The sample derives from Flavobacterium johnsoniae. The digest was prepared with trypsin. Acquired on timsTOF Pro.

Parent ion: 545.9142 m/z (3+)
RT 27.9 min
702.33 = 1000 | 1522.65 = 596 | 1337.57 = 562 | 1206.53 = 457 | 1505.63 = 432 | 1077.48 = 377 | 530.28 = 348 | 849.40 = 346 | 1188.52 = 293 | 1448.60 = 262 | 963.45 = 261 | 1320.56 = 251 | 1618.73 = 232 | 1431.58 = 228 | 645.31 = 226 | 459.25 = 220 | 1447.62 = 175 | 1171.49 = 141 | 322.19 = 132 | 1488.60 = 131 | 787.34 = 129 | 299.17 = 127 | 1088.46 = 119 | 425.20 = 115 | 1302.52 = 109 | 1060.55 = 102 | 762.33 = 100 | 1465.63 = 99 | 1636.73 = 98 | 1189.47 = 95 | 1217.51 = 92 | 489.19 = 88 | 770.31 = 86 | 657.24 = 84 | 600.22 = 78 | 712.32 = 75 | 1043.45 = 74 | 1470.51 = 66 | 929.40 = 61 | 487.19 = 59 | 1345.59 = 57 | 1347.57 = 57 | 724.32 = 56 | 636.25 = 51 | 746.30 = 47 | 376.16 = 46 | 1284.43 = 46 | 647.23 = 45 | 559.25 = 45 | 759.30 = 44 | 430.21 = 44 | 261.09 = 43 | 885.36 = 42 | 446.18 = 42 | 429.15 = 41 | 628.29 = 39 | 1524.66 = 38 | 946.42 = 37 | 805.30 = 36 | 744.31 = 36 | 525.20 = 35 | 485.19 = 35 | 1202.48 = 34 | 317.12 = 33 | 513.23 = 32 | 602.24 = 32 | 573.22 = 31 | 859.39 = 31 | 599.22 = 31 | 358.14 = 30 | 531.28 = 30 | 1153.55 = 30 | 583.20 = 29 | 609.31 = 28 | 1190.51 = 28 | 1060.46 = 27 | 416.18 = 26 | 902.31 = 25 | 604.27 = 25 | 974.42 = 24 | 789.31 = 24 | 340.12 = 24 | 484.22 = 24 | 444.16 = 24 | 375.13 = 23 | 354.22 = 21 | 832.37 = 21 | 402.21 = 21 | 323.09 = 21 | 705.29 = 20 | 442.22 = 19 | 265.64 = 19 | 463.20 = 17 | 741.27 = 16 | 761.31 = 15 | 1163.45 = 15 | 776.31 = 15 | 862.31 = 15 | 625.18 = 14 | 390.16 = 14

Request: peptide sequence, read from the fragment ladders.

With m/z 545.9142 and charge 3+, the precursor has a neutral mass of 1634.721 Da.

y series from the C-terminal end, starting value H2O + H+ (19.018):
y2 322.19: +303.17 = a gap that could be F + R
y3 459.25: +137.06 = H
y4 530.28: +71.03 = A
y5 645.31: +115.03 = D
y6 702.33: +57.02 = G
y7 849.40: +147.07 = F
y8 963.45: +114.05 = N
y9 1077.48: +114.03 = N
y10 1206.53: +129.05 = E
y11 1337.57: +131.04 = M
y12 1465.63: +128.06 = Q
y13 1522.65: +57.02 = G
Remainder from the last y ion to MH+: 113.08 = L/I

b series, N-terminal end first, starting from the mass of a proton (1.007):
b ion 299.17: +298.16 = a gap of unknown composition
b ion 430.21: +131.04 = M
b ion 559.25: +129.04 = E
b ion 787.34: +228.09 = a gap that could be M + P, or N + N

That gives LGQMENNFGDAH<gap 303.17>; these steps do not settle the rest. Each L may be isoleucine.

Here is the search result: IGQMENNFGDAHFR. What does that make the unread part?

FR weighs 303.170, for the gap of 303.17.
Whole peptide: calculated 1634.726 Da, measured 1634.721.

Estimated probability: 0.99
Ion assignments: 261.09 -> internal ME | 265.64 -> y4++ | 299.17 -> b3 | 322.19 -> y2 | 358.14 -> internal ENN | 375.13 -> internal MEN | 376.16 -> internal NNF | 402.21 -> a4 | 425.20 -> y7++ | 430.21 -> b4 | 442.22 -> y3-NH3 | 459.25 -> y3 | 530.28 -> y4 | 559.25 -> b5 | 628.29 -> y5-NH3 | 645.31 -> y5 | 702.33 -> y6 | 724.32 -> y12-H2O++ | 770.31 -> b7-NH3 | 787.34 -> b7 | 832.37 -> y7-NH3 | 849.40 -> y7 | 946.42 -> y8-NH3 | 963.45 -> y8 | 1060.46 -> y9-NH3 | 1077.48 -> y9 | 1188.52 -> y10-H2O | 1206.53 -> y10 | 1320.56 -> y11-NH3 | 1337.57 -> y11 | 1447.62 -> y12-H2O | 1448.60 -> y12-NH3 | 1465.63 -> y12 | 1505.63 -> y13-NH3 | 1522.65 -> y13